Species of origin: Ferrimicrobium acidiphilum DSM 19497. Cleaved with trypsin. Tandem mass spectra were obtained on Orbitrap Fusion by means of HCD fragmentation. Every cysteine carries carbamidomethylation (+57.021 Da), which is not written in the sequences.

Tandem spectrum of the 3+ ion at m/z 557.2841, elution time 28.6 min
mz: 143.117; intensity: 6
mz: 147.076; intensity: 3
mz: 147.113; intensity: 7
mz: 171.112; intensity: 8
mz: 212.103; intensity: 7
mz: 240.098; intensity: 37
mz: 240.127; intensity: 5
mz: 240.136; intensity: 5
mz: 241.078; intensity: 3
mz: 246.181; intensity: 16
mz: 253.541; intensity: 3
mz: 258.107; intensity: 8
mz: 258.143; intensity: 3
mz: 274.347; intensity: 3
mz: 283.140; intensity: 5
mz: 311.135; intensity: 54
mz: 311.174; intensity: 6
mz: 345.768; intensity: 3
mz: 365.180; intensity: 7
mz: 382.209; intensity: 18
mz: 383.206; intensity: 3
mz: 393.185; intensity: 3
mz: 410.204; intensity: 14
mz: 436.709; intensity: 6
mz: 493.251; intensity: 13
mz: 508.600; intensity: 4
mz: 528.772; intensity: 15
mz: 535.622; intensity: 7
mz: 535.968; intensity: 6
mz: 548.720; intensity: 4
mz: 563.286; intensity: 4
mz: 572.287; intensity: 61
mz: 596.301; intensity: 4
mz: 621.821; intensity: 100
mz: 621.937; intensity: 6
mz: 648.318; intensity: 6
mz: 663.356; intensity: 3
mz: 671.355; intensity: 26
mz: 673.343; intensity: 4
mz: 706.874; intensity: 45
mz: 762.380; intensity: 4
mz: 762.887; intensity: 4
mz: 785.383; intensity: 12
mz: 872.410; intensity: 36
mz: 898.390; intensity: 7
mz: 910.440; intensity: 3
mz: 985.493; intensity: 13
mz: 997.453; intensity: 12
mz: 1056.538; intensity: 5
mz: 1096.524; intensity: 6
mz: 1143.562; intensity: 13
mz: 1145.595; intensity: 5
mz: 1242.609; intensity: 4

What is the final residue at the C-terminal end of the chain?
Residue: lysine (K).

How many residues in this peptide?
It has 16 residues.

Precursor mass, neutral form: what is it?
By the relation M = (m/z − 1.00728) × 3, M is 1668.830 Da.

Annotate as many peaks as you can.
147.113 [y1], 246.181 [y2], 648.318 [y6], 785.383 [y7], 393.185 [y7(2+)], 872.410 [y8], 436.709 [y8(2+)], 985.493 [y9], 493.251 [y9(2+)], 1056.538 [y10], 528.772 [y10(2+)], 1143.562 [y11], 572.287 [y11(2+)], 621.821 [y12(2+)], 671.355 [y13(2+)], 706.874 [y14(2+)], 258.107 [b2], 762.380 [b15(2+)], 258.143 [y5-18(2+)], 563.286 [y11-18(2+)], 240.098 [b2-18], 241.078 [b2-17], 311.135 [b3-18], 410.204 [b4-18], 596.301 [b6-18], 143.117 [internal AV-28], 171.112 [internal AV], 762.887 [b15(2+) iso1]

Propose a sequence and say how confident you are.
EQAVVSAISHDASEVK
ID confidence: confident, 99%

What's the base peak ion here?
The peak at m/z 621.821 is the ion y12(2+), which here means the last 12 residues (VSAISHDASEVK), charge 2+.